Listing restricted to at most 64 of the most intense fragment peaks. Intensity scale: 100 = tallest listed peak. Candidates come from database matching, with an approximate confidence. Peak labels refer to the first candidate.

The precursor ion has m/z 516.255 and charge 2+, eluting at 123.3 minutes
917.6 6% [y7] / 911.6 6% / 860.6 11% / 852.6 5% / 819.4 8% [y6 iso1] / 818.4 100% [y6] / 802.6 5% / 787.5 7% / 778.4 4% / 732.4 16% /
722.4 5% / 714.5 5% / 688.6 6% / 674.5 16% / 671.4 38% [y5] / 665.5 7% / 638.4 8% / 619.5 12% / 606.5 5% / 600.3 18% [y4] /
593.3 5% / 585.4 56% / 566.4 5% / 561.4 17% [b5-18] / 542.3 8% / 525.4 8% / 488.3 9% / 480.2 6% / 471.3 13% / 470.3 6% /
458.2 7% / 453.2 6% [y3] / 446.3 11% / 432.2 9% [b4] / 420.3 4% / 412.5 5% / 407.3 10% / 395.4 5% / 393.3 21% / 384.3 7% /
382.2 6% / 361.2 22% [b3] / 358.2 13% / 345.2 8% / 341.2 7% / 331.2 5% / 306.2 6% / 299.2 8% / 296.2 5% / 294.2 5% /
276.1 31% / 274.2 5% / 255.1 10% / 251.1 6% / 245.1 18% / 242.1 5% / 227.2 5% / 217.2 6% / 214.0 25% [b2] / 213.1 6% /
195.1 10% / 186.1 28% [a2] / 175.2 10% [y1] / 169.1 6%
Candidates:
- NVFAFYDR (prob. 99%)
Mods: none
Chemical formula: C49H66N12O13
Calculated monoisotopic mass: 1030.4872 Da
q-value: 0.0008
Observed mass: 1030.495 Da
Residues the ladder does not order: Y6-D7

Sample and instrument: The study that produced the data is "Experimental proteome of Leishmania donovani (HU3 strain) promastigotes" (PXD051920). This one is from Leishmania donovani. Deep proteome profiling of Leishmania donovani HU3 promastigotes used for proteogenomic re-annotation of the genome, including new protein-coding genes, N-terminal extensions and post-translational modifications. A single cultured sample was digested by different procedures (S-Trap or in-gel, trypsin or chymotrypsin) and analysed by LC-MS/MS; there are no experimental groups. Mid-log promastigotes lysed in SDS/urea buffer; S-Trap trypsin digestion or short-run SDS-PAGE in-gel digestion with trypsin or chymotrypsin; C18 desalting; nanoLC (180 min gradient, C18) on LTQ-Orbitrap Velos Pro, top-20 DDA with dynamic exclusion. The sample was digested using trypsin. Measured on LTQ Orbitrap Velos. Fragment m/z values are accurate only to about 0.5.